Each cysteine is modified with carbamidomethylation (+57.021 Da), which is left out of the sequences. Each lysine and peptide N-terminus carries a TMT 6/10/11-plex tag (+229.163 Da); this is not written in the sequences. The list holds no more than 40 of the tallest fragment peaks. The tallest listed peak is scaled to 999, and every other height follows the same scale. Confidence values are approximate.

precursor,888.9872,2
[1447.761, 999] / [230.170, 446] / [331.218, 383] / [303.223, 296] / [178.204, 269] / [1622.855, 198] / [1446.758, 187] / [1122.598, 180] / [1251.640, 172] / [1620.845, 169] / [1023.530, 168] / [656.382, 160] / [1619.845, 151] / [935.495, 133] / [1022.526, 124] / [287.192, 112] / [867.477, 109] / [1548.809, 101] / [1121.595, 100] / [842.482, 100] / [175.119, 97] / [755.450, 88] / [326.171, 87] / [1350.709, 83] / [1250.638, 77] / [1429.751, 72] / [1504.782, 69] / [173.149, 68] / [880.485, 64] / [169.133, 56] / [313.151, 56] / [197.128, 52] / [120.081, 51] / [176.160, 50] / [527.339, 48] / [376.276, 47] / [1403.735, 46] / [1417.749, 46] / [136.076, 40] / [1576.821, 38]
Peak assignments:
175.119: y1 +R
935.495: y8
1022.526: y9 +S
1121.595: y10 +V
1250.638: y11 +E
1446.758: y13 +PV
331.218: b1 +T
527.339: b3 +PV
656.382: b4 +E
755.450: b5 +V
842.482: b6 +S
303.223: a1
313.151: internal-PSQ
326.171: internal-PVE
120.081: immonium F
230.170: intact tag
Peptide matches:
- TPVEVSPSQLSTFR - 90%
Formula: C76[13C]4H130N19[15N]O25
Calculated mass: 1775.9621 Da
Bond coverage: 6 of 13
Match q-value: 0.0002
Organism: Mus musculus
Stretches of unproven order: P2-V3, P7-F13

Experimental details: The analysed material came from Mus musculus. Sample details: run type: fraction series; material: liver; genotype: Hlcs floxed; time: 24 h fasted; tmt mix: eGFP-injected control and iCre-injected Hlcs liver knockout; fraction: 1. Protease: trypsin. Run on Orbitrap Fusion Lumos, fragmented with HCD.